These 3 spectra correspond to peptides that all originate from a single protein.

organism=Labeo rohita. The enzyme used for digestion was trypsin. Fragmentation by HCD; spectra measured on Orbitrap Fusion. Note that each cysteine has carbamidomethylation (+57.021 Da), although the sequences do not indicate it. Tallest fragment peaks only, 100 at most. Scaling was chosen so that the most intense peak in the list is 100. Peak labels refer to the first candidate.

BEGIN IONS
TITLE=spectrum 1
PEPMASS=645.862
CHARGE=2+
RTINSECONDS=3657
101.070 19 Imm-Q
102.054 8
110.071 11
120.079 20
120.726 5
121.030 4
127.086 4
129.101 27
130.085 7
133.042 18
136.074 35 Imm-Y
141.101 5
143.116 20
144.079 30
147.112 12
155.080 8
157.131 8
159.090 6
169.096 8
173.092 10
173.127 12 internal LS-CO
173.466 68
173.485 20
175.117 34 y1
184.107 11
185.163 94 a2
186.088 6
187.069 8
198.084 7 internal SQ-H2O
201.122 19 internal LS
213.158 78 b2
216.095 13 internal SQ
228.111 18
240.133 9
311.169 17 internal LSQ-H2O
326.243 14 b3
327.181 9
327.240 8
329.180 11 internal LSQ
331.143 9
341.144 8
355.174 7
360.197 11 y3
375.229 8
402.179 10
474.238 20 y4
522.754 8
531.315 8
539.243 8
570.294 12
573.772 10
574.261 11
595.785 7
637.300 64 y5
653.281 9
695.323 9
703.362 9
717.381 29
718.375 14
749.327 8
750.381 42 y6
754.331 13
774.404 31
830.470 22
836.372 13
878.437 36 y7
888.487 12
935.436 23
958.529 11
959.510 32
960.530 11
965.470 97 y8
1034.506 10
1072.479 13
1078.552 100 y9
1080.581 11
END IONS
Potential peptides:
1) IVLSQLYNGQR [99%]
Another precursor seems to contribute: GLCAIAQAESLR/2 at m/z 644.84, with b3 331.143, y3 375.229, b4 402.179, y7 774.404, y9 958.529

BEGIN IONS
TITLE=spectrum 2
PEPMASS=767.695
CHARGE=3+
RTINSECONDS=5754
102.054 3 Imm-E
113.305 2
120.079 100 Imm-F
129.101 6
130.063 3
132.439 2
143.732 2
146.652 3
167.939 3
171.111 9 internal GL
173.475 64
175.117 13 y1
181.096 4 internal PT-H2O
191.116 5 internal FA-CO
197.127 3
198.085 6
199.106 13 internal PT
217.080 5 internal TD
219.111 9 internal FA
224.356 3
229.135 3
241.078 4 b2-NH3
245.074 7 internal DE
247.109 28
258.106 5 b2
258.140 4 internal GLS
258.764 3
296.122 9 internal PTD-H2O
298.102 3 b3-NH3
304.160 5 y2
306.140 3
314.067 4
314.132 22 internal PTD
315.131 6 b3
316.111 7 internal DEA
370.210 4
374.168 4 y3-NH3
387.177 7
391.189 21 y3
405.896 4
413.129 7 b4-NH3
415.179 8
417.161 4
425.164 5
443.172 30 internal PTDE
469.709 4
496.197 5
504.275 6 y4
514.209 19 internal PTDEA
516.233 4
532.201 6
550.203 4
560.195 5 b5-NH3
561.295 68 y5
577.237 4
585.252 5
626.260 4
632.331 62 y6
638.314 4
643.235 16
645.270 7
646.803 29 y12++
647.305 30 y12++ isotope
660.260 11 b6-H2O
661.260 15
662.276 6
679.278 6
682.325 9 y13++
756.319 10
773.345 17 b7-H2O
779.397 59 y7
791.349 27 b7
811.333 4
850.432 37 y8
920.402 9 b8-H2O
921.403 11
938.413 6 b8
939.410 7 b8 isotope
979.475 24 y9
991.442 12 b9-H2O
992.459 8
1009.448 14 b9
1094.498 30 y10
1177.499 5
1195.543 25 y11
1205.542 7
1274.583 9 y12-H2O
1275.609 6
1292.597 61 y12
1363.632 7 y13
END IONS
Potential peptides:
1) QEGDFTLFAPTDEAFAGLSER [99%]

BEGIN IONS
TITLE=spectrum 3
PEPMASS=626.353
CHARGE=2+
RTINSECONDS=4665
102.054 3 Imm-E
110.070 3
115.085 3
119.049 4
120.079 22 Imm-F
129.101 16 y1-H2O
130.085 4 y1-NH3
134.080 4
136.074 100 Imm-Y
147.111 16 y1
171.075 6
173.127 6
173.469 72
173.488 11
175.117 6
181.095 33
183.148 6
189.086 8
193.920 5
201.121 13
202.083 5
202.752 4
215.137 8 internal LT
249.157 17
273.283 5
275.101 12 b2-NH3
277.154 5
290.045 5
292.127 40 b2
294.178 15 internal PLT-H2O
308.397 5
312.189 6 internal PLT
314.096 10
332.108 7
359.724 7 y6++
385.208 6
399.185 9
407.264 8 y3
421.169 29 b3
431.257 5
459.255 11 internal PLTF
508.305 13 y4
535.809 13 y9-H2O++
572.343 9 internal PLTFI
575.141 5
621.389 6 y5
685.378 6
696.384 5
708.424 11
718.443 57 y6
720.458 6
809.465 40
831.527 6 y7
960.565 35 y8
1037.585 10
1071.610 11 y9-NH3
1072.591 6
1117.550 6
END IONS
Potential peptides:
1) YQEIPLTFIK [98%]

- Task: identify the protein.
  Periostin (ROHU_026049, A0A498MIN9).